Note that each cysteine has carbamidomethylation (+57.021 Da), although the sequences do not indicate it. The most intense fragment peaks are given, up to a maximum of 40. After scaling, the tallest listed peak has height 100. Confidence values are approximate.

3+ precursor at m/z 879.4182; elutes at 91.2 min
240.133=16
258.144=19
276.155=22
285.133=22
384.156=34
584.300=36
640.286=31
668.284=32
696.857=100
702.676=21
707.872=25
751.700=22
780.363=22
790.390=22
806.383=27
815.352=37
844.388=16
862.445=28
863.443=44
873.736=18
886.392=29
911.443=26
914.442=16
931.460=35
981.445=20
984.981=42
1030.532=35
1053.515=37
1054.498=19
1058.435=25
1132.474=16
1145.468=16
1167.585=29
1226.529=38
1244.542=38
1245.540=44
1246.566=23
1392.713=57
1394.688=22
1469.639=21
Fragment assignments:
258.144  y2-18
276.155  y2
285.133  internal FH
384.156  b3
584.300  y9^2
640.286  a5
668.284  b5
696.857  y11^2
751.700  y19^3
815.352  b6
844.388  b15-18^2
873.736  prec-17^3
886.392  b7
911.443  y16^2
914.442  y7-17
931.460  y7
981.445  b17^2
984.981  y17^2
1030.532  y8
1053.515  y18^2
1058.435  b9
1145.468  b10
1167.585  y9
1226.529  b11-18
1244.542  b11
1245.540  b11 isotope
1392.713  y11
1469.639  b13
Hits:
* GYYFHFAGDSVPQHVQQWNVEK (99%)
Modified residues: none | Molecular formula: C123H166N32O34 | Cleavages seen: 13 of 21 | From protein: Cell division control protein 73 (CDC73, Q06697) | Residues: 340-361 | Protein's organism: Saccharomyces cerevisiae | Measured neutral mass: 2635.233 Da

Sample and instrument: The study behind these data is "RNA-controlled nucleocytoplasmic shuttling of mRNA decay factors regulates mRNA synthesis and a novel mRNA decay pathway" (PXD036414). Sampled organism(s): Saccharomyces cerevisiae. Protease for the digest: trypsin. Instrument and fragmentation method: Q Exactive, HCD.